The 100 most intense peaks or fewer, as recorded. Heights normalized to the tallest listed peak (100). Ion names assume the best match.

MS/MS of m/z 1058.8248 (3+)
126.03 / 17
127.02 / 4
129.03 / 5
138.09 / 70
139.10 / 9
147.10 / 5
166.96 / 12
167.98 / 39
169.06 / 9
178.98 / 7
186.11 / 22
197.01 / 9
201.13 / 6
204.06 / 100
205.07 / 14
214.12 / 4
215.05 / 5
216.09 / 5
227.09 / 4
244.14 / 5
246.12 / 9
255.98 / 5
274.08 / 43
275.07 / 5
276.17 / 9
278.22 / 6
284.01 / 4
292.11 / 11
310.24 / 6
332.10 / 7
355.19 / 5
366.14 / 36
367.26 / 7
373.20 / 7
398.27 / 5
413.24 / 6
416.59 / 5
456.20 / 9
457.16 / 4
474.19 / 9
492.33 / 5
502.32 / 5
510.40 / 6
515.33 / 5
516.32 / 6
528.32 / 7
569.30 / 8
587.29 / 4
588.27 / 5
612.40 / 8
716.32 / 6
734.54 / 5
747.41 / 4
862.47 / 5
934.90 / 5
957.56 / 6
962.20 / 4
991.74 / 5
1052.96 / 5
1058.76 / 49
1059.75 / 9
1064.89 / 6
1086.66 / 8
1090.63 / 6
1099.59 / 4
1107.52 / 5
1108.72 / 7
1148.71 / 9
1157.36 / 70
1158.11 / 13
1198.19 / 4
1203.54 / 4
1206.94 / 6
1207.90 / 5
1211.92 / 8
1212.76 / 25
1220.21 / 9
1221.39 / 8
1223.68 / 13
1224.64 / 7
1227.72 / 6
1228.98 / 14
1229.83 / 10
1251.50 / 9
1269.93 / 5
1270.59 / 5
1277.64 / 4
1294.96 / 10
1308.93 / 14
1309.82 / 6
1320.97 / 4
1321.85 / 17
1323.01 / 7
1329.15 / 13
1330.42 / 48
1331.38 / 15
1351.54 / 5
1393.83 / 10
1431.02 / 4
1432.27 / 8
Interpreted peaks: y2 +MK = 278.22, y8 = 957.56, y9 +E = 1086.66, y10 +H = 1223.68, y12 +GI = 1393.83, y18²⁺ = 991.74, y20²⁺ +SF = 1108.72, y21²⁺ +P = 1157.36, y23²⁺ +FQ = 1294.96, b2 +[Carbamyl]-CP = 244.14, b4 +ET = 474.19, b5 +L = 587.29, b7 +FQ = 862.47, b3-H2O = 355.19, b4-H2O = 456.20, b5-H2O = 569.30, b6-H2O = 716.32, y10+i = 1224.64
Top candidate: [Carbamyl]-CPETLFQPSFIGMESAGIHETTYNSIMK
Match probability: 0.60
Measured neutral mass: 3173.453 Da

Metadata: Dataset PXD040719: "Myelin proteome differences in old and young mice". The sample under study is from Mus musculus. The sample: strain: C57BL/6J; material: sciatic nerve myelin fraction (pooled nerves); extract: myelin isolated by sucrose gradient ultracentrifugation. Proteins were proteolysed with trypsin. The instrument was Orbitrap Fusion Lumos, and the fragmentation method was HCD. Low-resolution MS/MS; allow 0.5 m/z on fragment masses.